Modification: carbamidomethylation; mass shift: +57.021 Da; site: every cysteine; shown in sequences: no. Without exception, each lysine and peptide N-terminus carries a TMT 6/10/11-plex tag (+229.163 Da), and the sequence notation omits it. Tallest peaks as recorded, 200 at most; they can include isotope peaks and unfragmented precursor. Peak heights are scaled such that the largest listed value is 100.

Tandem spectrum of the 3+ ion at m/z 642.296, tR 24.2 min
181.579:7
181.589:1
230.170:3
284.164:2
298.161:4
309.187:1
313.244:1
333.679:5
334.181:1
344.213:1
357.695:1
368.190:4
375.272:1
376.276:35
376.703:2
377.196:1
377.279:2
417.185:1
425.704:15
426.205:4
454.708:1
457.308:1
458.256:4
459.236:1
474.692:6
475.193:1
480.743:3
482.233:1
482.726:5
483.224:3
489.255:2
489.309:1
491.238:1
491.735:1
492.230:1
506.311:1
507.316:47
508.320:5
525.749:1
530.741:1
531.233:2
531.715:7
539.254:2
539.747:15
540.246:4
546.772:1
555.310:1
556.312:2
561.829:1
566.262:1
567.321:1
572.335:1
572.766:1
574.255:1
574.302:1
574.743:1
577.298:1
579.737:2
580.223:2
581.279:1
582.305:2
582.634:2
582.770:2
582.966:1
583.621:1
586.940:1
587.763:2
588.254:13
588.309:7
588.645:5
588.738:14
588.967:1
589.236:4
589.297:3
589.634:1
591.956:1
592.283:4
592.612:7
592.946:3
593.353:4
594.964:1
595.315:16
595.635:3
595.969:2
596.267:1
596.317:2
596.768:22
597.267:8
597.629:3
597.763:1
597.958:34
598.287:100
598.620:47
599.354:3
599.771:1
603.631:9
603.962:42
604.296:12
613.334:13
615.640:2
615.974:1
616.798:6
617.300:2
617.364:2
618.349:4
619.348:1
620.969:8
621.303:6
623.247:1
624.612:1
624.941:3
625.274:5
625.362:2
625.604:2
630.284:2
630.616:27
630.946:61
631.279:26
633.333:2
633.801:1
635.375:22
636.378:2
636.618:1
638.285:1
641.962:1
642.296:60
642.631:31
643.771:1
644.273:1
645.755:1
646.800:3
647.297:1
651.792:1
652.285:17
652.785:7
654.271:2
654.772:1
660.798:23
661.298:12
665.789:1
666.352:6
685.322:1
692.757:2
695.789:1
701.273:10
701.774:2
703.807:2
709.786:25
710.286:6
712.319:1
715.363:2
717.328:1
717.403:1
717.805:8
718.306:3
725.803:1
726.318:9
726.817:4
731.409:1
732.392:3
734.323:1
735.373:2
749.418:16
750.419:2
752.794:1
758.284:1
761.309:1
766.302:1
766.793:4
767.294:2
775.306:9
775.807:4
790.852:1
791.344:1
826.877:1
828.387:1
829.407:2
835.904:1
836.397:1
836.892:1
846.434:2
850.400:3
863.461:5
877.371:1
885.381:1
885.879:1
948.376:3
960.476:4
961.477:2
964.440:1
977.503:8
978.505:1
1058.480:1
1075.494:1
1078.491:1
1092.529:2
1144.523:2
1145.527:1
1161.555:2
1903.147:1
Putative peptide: NNHAS[Phospho]DNNNQMK (prob. 99%)
Molecular formula: C68[13C]8H124N23[15N]2O29PS; Intensity explained: 48%; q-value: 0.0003; Protein's organism: Plasmodium falciparum; Stretches of unproven order: none
Fragment assignments: precursor+++ at 642.296, y2+ at 507.316, y1+ at 376.276, precursor+++ isotope at 642.631, b10++ at 709.786, b10-H3PO4++ at 660.798, b9-H3PO4++ at 596.768, y3+ at 635.375, y4+ at 749.418, b3+ at 595.315, b8-H3PO4++ at 539.747, b6-H3PO4++ at 425.704, b8++ at 588.738, b10-H3PO4++ isotope at 661.298, b10-NH3++ at 701.273, b11-H3PO4++ at 726.318, b11++ at 775.306, b9-H3PO4++ isotope at 597.267, y6+ at 977.503, b7++ at 531.715, b6++ at 474.692, y9-H3PO4++ at 616.798, b10++ isotope at 710.286, b4+ at 666.352, y5+ at 863.461, b7-H3PO4++ at 482.726, b4++ at 333.679, y2+ isotope at 508.320, b3++ at 298.161, b11-NH3++ at 766.793, b2+ at 458.256, b5-H3PO4++ at 368.190, y6-NH3+ at 960.476, y3-NH3+ at 618.349, b11++ isotope at 775.807, b6-H3PO4++ isotope at 426.205, b11-H3PO4++ isotope at 726.817, b8++ isotope at 589.236, b8-H3PO4++ isotope at 540.246, y4-NH3+ at 732.392, b6-H3PO4+ at 850.400, y6-NH3++ at 480.743, b6+ at 948.376, whole tag at 230.170, b7-H3PO4++ isotope at 483.224, y4+ isotope at 750.419, b5-H3PO4+ at 735.373, y1+ isotope at 377.279, y5-NH3+ at 846.434, b8-NH3++ at 580.223, y3-H2O+ at 617.364, y3+ isotope at 636.378, y7+ at 1092.529, b10-NH3++ isotope at 701.774, y6++ at 489.255, y6-NH3+ isotope at 961.477, b11-NH3++ isotope at 767.294, y9-H3PO4++ isotope at 617.300, y8-H3PO4+ at 1161.555, y6+ isotope at 978.505, b4++ isotope at 334.181, b7-H3PO4+ at 964.440, b9++ at 645.755, y9++ at 665.789, b11-H2O++ at 766.302, b6++ isotope at 475.193, precursor-NH3+++ at 636.618, y4-H2O+ at 731.409, a3+ at 567.321, y10-NH3++ at 725.803, b1+ at 344.213, y8-H3PO4++ at 581.279, b3-H2O+ at 577.298, b8-H3PO4+ at 1078.491, y10++ at 734.323, y7-NH3+ at 1075.494, y7++ at 546.772, y10-H3PO4++ at 685.322, y3-NH3+ isotope at 619.348, y2-H2O+ at 489.309

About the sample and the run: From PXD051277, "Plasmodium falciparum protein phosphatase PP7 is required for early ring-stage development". Species of origin: Plasmodium falciparum 3D7. enzyme=trypsin. Data were collected with CID fragmentation on Orbitrap Eclipse.